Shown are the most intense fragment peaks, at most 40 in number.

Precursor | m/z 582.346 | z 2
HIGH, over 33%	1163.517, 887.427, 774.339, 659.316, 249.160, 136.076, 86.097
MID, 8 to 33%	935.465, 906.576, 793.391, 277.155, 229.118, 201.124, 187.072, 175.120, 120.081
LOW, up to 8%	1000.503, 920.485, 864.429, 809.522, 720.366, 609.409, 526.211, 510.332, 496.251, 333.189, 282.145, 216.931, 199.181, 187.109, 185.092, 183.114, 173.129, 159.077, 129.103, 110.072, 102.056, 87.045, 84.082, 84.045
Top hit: DAAPSLVLIHK
Certainty: very strong, 98%
Mods: none | Formula: C53H90N14O15 | Calculated mass: 1162.6710 Da | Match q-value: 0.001 | Taxon: Homo sapiens | Measured neutral mass: 1162.677 Da | Order not fixed by the main ion series: D1-A2, S5-L6, L8-K11
Fragment assignments:
84.08 → Imm-K-NH3
86.10 → Imm-L/I
110.07 → Imm-H
129.10 → y1-H2O+
159.08 → a2+
187.07 → b2+
510.33 → y4+
609.41 → y5+
809.52 → y7+
906.58 → y8+

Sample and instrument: This one is from Homo sapiens. Sample details: extract: MHC class I immunoprecipitated peptides. Protease digestion: not performed. Recorded on orbitrap.